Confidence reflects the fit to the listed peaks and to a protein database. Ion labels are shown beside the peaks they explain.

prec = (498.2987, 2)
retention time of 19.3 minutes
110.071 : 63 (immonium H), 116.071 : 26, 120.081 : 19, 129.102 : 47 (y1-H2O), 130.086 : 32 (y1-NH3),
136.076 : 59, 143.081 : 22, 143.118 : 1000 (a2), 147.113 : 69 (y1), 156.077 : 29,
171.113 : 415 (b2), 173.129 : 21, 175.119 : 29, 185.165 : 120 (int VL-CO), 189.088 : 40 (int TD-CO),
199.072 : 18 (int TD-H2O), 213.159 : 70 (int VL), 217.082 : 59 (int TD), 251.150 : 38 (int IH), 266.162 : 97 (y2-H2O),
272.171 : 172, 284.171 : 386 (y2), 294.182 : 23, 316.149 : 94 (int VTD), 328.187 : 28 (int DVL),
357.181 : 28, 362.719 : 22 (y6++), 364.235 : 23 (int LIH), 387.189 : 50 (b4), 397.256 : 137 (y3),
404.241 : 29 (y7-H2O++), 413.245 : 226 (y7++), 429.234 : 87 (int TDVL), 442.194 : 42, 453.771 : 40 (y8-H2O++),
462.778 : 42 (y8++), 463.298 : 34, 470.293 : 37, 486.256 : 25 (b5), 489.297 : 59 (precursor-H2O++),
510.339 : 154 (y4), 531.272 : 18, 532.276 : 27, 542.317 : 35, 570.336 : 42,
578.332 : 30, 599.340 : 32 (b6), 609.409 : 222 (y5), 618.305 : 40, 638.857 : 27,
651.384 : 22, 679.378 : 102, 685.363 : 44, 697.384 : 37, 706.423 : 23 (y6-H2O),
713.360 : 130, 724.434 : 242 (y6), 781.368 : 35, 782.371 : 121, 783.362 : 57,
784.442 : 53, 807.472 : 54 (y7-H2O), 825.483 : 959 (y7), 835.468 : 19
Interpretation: AVTDVLIHK
Posterior probability: 99%
Other possibilities: none found
Theoretical neutral mass: 994.5811 Da; Precursor error: +1.7 ppm; Intensity explained: 78%; Bond coverage: 8 of 8; Organism: Akkermansia muciniphila; Observed mass: 994.583 Da; Stretches of unproven order: none

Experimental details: Species sampled: Akkermansia muciniphila ATCC BAA-835. Recorded for this sample: strain: MucT (ATCC BAA-835); material: cells; medium: basal medium; treatment: vehicle control; time: 12 h. Protease used: trypsin. Instrument: Orbitrap Exploris 480; fragmentation: HCD.